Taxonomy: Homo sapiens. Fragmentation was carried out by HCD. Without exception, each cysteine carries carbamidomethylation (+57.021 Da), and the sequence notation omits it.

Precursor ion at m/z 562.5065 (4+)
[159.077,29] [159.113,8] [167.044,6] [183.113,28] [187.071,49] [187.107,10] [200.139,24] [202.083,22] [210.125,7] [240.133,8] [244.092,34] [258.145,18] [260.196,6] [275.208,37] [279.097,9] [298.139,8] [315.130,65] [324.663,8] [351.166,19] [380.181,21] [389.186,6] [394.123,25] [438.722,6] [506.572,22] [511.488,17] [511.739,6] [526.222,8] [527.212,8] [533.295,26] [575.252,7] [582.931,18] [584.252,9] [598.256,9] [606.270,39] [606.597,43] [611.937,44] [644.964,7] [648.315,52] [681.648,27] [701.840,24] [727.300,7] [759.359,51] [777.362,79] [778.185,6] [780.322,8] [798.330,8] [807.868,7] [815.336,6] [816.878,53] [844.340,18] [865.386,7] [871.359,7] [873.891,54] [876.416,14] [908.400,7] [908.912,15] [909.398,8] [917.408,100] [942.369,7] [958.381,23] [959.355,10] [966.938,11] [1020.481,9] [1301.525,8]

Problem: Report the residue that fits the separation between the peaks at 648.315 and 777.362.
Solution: gap=129.047; residue=glutamate (E); residue mass=129.043

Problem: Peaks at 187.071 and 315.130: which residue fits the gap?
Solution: The step is 128.059; glutamine (Q) has residue mass 128.059 and matches it.

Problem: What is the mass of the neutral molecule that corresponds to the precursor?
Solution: The neutral mass is 2245.997 Da, from (m/z − 1.00728) × 4.

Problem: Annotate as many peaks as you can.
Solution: y2 +KK (275.208), y4 +EE (533.295), y5 +D (648.315), y5++ (324.663), y6 +E (777.362), y6++ (389.186), y7 +V (876.416), y7++ (438.722), y9 +GS (1020.481), y12++ +RPE (701.840), y13++ +D (759.359), y13+++ (506.572), y14++ +D (816.878), y15++ +N (873.891), y15+++ (582.931), y16++ +S (917.408), y16+++ (611.937), y17++ +V (966.938), y17+++ (644.964), b2 +AD (187.071), b3 +Q (315.130), y4-H2O++ (258.145), y6-H2O++ (380.181), y14-H2O++ (807.868), y15-NH3++ (865.386), y16-H2O++ (908.400), b6-NH3 (598.256), b14-NH3++ (727.300), a2 (159.077), int. VS-CO (159.113), int. VS (187.107), int. SN (202.083), int. DQ (244.092)

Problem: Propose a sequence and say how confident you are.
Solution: ADQVSNDDRPEGSVEDEEKK, very strong, 99%

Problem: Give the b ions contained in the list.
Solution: b2 and b3.